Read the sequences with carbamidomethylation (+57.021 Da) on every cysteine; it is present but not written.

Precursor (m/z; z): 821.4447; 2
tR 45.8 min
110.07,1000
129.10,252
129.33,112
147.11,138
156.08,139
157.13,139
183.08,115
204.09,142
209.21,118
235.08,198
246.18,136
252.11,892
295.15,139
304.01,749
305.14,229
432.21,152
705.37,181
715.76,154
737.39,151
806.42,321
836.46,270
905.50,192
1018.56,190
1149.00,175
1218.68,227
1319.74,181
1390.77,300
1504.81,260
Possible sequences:
* HNATSLLVTSKDEVK, high, 99%
PTMs: none | Formula: C70H120N20O25 | Calculated mass: 1640.8733 Da | Bond coverage: 10 of 14 | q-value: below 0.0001 | Order not shown by the fragments: S5-L6, S10-E13
Ion assignments: 110.07 immonium H | 129.10 y1-H2O | 147.11 y1 | 235.08 b2-NH3 | 246.18 y2 | 252.11 b2 | 295.15 a3 | 305.14 b3-H2O | 705.37 y6 | 737.39 b7 | 806.42 y7 | 836.46 b8 | 905.50 y8 | 1018.56 y9 | 1218.68 y11 | 1319.74 y12 | 1390.77 y13 | 1504.81 y14

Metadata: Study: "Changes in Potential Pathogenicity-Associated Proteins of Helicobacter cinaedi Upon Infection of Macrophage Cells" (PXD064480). Sample organism: Helicobacter cinaedi CCUG 18818 = ATCC BAA-847. Sample conditions: strain: ATCC BAA-847. The sample was digested using trypsin. Instrument: Q Exactive HF.